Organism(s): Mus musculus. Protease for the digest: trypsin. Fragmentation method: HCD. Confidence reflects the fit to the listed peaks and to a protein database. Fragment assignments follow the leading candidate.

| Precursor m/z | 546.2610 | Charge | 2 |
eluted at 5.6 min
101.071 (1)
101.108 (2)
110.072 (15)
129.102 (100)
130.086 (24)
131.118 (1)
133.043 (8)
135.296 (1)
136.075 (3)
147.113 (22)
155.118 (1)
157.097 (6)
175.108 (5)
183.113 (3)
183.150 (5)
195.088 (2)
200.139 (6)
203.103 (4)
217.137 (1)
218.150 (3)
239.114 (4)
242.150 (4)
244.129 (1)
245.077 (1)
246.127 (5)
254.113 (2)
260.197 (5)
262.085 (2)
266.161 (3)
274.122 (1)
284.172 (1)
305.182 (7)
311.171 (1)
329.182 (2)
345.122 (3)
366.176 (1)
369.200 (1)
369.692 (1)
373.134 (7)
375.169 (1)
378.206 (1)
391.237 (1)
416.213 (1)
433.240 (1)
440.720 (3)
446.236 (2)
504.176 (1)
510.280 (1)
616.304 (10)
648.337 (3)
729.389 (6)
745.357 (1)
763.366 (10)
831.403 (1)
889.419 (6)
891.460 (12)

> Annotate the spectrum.
y1-H2O: 129.102
y1-NH3: 130.086
y1: 147.113
imm(H): 110.072
y6: 616.304
imm(C(cam)): 133.043
y8: 889.419
y7: 729.389
a2: 175.108
b2: 203.103
y2-H2O: 266.161
b3-H2O: 345.122
imm(K): 101.108
y2: 284.172
int. TC[Carbamidomethyl]L: 375.169

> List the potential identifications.
TTC[Carbamidomethyl]LASSSHK
How sure: confident, 99%

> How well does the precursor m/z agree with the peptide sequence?
The theoretical value, m/z 546.2611, yields a relative error of -0.2 ppm.

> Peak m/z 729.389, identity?
The peak at m/z 729.389 is y7: the last 7 residues (LASSSHK), charge 1+.

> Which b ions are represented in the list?
b2.

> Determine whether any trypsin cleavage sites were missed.
Missed cleavages: none.